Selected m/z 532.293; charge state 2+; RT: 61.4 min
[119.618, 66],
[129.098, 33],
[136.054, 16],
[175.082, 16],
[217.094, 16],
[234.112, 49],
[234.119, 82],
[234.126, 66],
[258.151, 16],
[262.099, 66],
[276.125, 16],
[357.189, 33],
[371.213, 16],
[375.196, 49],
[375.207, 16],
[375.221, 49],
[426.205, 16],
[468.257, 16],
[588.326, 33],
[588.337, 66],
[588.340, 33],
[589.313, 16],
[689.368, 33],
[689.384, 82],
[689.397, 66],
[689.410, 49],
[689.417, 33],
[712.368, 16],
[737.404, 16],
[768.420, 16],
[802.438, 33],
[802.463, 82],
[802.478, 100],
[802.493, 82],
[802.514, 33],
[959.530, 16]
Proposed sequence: NFLTGGVVEK - 90%
Elemental formula: C48H78N12O15 | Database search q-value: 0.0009 | From protein: Elongation factor P (CHLRE_16g691000v5, A0A2K3CSJ6) | Organism: Chlamydomonas reinhardtii | Measured neutral mass: 1062.571 Da
Peak identities:
ion	m/z
y(3)+	375.221
y(6)+	588.337
y(7)+	689.384
y(8)+	802.463
b(3)+	375.207
b(7)+	689.368
b(3)-H2O+	357.189
a(2)+	234.126

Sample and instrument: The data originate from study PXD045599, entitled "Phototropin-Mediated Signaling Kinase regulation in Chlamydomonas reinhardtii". Origin (species): Chlamydomonas reinhardtii. The digesting enzyme was trypsin. Spectra from TripleTOF 5600.